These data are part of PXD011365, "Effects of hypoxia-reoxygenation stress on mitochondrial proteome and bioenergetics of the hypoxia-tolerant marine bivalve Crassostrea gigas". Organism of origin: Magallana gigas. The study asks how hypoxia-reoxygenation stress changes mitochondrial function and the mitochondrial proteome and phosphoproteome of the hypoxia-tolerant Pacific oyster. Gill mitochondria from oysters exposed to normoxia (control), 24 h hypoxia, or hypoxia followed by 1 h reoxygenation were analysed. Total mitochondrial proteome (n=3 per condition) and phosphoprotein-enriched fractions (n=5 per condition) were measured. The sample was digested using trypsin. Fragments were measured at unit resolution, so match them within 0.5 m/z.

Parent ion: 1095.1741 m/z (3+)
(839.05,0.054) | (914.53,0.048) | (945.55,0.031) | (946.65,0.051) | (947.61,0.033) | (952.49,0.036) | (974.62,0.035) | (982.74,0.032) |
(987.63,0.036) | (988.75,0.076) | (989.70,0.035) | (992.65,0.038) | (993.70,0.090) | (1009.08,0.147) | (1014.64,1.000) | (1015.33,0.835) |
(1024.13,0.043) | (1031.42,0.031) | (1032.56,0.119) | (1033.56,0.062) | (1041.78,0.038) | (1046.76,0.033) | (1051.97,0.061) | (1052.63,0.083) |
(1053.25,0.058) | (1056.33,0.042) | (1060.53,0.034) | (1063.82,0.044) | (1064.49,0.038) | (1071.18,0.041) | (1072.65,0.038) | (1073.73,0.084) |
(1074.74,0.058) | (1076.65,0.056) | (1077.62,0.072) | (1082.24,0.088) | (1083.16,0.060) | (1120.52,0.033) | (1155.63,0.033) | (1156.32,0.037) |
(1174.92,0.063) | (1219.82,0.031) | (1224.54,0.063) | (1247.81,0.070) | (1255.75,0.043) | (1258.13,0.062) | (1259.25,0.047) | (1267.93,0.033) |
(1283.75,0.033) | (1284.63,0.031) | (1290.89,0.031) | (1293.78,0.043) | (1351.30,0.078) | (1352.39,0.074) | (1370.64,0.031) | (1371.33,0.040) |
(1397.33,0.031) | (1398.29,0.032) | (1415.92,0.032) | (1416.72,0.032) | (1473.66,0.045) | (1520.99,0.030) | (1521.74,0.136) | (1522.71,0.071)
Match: AGLPN[Deamidated]EDM[Oxidation]EFVQFHPTGIYGAGC[Carbamidomethyl]LITEGSR, 75%
Fragment matches:
1014.64 → y27+++
1032.56 → y19++
1052.63 → y28+++
1073.73 → b19-H2O++ or y20-NH3++
1082.24 → y20++
1120.52 → y11
1283.75 → y12
1284.63 → y12 13C
1521.74 → y27++